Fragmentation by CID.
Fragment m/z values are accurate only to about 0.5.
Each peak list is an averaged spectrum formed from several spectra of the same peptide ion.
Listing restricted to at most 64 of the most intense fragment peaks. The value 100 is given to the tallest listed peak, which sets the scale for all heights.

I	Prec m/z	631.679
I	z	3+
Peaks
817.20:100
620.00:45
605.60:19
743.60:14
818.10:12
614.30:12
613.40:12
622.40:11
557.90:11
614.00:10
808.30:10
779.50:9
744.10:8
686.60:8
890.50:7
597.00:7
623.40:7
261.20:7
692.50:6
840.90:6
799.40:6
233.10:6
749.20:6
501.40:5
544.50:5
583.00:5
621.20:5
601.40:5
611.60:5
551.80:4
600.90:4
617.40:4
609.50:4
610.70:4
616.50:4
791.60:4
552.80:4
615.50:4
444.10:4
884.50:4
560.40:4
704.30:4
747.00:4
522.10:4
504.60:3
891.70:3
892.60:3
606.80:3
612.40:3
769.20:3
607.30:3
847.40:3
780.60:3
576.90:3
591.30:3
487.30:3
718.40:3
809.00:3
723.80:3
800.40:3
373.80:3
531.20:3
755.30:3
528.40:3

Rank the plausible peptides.
LFFNLRPLLSSTQNDK [0.99]

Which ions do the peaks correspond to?
261.20 [b2], 557.90 [b9++], 605.60 [y5], 686.60 [y12++ or b12-H2O++], 692.50 [y6], 743.60 [y13++], 779.50 [y7], 780.60 [y7 iso1], 791.60 [b6], 817.20 [y14++]